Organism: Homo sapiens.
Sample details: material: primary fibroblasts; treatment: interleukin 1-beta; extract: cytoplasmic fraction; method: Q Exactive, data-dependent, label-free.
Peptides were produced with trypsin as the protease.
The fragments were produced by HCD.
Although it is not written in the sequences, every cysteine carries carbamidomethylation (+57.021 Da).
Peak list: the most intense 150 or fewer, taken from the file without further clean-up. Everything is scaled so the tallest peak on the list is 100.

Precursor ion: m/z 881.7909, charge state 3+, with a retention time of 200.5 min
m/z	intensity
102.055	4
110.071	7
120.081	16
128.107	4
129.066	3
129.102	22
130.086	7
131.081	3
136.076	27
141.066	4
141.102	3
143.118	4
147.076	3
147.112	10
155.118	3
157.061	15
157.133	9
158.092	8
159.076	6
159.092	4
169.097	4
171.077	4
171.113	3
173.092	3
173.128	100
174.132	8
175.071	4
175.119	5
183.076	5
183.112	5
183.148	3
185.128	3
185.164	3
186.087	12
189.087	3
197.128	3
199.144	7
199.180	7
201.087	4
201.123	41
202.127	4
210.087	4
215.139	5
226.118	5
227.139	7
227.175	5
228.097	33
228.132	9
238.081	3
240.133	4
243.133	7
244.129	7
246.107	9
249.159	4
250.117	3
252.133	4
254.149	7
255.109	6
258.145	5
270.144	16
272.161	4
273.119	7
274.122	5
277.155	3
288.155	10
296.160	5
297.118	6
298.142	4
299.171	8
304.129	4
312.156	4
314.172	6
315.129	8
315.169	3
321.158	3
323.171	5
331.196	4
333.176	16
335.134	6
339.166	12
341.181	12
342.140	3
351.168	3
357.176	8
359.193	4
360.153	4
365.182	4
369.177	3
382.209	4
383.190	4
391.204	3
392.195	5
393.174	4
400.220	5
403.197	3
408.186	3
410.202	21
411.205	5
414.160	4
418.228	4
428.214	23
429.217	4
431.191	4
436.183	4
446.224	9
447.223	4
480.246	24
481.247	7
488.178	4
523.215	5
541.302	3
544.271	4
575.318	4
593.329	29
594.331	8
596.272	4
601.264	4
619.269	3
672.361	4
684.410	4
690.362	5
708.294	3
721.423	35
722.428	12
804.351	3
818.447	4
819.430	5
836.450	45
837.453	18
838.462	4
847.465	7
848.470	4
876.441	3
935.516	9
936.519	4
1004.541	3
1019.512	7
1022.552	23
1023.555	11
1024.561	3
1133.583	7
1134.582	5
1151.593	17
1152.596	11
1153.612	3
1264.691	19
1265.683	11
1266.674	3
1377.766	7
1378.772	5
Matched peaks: 173.128 [a2], 836.450 [y7], 201.123 [b2], 721.423 [y6], 228.097 [SSA-18 internal], 593.329 [y5], 136.076 [Y immonium], 480.246 [y4], 428.214 [b5-18], 1022.552 [y9], 129.102 [y1-18], 837.453 [y7 iso1], 1151.593 [y10], 270.144 [b3-18], 120.081 [F immonium], 333.176 [y3], 157.061 [SS-18 internal], 722.428 [y6 iso1], 186.087 [NA internal], 1023.555 [y9 iso1], 1152.596 [y10 iso1], 147.112 [y1], 288.155 [b3], 246.107 [SSA internal], 935.516 [y8], 446.224 [b5], 228.132 [IN internal], 157.133 [AI-28 internal], 299.171 [AIN internal], 594.331 [y5 iso1], 158.092 [NA-28 internal], 174.132 [a2 iso1], 357.176 [b4-18], 244.129 [N[Deamidated]K internal], 254.149 [SAI-18 internal], 273.119 [NAS internal], 199.180 [LL-28 internal], 1133.583 [y10-18], 1377.766 [y12], 130.086 [y1-17], 243.133 [LE internal], 481.247 [y4 iso1], 255.109 [NAS-18 internal], 159.076 [SA internal], 335.134 [GNY internal], 183.112 [b2-18], 258.145 [y2-18], 1378.772 [y12 iso1], 215.139 [LE-28 internal], 227.175 [LL internal], 819.430 [y7-17], 1134.582 [y10-18 iso1], 175.071 [SS internal], 360.153 [STGN internal], 436.183 [TGNY internal], 936.519 [y8 iso1], 202.127 [b2 iso1], 141.066 [SA-18 internal], 102.055 [E immonium], 838.462 [y7 iso2], 575.318 [y5-18], 359.193 [LSSA internal], 818.447 [y7-18], 418.228 [a5], 429.217 [b5-18 iso1], 272.161 [SAI internal], 171.077 [ST-18 internal], 447.223 [LFGE internal], 249.159 [YL-28 internal], 185.128 [AI internal], 541.302 [b6-18], 277.155 [YL internal], 131.081 [SA-28 internal], 1024.561 [y9 iso2], 1004.541 [y9-18], 189.087 [ST internal], 315.169 [y3-18], 147.076 [SS-28 internal]
Candidates, best first:
- SLSSAINASTGNYLLESVN[Deamidated]KLFGEK - 0.99
Backbone bonds with an ion: 13 of 24
Protein's organism: Homo sapiens
Order not fixed by the main ion series: S1-L2, S4-A5, I6-Y13, G23-E24